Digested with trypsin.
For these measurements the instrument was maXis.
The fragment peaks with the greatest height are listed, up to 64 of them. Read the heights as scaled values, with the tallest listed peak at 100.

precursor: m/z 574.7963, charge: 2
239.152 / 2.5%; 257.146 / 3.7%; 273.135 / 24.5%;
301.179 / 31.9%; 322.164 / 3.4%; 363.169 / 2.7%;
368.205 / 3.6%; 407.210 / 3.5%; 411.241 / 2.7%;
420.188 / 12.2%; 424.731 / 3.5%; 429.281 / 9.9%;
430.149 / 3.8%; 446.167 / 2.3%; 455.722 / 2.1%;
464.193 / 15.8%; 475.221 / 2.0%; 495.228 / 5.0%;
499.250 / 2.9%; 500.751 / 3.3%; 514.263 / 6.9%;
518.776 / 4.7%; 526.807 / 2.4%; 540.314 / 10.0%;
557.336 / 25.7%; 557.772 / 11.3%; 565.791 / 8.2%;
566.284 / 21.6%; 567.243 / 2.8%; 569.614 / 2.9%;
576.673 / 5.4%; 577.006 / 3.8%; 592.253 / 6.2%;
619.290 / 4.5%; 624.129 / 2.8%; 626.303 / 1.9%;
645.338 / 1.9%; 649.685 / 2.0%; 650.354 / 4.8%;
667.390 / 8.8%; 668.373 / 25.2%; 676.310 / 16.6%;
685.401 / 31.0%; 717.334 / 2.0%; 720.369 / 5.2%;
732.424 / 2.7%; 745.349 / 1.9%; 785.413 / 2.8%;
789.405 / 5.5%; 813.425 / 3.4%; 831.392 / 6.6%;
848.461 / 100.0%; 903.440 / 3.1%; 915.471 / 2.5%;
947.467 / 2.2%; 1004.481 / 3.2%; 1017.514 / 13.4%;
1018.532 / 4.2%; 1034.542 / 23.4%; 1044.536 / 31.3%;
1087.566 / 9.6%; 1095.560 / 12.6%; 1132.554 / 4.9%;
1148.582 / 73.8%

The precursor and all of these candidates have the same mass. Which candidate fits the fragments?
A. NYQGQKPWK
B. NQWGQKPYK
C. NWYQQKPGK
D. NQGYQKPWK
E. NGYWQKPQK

C, namely NWYQQKPGK. b and y ions that find a matching peak: 1 for A, 1 for B, 8 for C, 1 for D and 1 for E.

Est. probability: 0.99
Ion assignments:
273.14	a(2)
420.19	internal-YQQ
424.73	y(7)^2
429.28	y(4)
464.19	b(3)
540.31	y(5)-NH3
557.34	y(5)
565.79	parent-H2O^2
566.28	parent-NH3^2
592.25	b(4)
668.37	y(6)-NH3
685.40	y(6)
848.46	y(7)
1017.51	y(8)-NH3
1034.54	y(8)
1148.58	parent